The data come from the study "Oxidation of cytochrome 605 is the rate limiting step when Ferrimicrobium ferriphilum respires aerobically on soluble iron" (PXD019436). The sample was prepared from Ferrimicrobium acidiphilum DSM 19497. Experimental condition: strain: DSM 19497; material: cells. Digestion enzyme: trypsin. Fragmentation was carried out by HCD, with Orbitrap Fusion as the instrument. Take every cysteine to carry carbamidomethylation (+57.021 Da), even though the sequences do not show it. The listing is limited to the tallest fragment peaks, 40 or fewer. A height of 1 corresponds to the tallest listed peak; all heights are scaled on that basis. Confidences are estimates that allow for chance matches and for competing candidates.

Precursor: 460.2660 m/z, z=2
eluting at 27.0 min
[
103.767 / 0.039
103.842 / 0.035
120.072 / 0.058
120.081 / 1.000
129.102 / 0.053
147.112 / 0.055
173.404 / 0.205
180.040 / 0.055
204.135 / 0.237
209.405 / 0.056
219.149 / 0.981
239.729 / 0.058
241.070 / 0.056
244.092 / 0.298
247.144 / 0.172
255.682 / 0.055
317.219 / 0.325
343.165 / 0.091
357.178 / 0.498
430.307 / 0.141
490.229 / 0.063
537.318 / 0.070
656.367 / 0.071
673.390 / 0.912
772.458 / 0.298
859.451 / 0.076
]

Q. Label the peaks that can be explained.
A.
120.08	imm(F)
129.10	y1-H2O
147.11	y1
204.14	y2
219.15	a2
244.09	internal NE
247.14	b2
317.22	y3
343.17	internal VNE
357.18	internal NEI
430.31	y4
490.23	b4
656.37	y6-NH3
673.39	y6
772.46	y7

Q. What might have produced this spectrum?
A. FVNEIIGK - 99%

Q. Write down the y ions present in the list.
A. y1, y2, y3, y4, y6 and y7.

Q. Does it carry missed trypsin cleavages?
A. No, none.

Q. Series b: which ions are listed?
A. b2 and b4.

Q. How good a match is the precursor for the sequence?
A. Theoretical m/z = 460.2660, thus error = 0.0 ppm.